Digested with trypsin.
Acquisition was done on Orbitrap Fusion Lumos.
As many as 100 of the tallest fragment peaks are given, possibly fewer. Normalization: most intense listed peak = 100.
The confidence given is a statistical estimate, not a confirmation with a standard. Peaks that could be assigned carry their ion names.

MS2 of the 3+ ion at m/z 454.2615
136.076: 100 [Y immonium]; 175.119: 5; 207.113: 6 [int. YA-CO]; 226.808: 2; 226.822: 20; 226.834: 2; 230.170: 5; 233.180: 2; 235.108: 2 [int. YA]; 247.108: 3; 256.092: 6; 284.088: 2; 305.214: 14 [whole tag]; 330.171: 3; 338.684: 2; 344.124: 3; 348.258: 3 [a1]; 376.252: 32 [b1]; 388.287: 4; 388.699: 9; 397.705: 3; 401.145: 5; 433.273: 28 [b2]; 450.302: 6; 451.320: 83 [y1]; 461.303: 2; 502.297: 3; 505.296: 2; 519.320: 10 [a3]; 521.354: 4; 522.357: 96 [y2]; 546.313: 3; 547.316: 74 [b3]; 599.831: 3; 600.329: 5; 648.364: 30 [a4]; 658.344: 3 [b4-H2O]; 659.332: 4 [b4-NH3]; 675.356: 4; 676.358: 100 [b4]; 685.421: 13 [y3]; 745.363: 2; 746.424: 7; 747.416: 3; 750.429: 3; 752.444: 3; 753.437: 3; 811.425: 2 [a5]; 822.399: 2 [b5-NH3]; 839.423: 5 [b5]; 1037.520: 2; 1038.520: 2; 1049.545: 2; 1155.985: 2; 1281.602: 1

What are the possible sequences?
[TMTpro]-AGNEYAK[TMTpro] 0.99

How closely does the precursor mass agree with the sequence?
Calc. m/z 454.2621, error -1.2 ppm.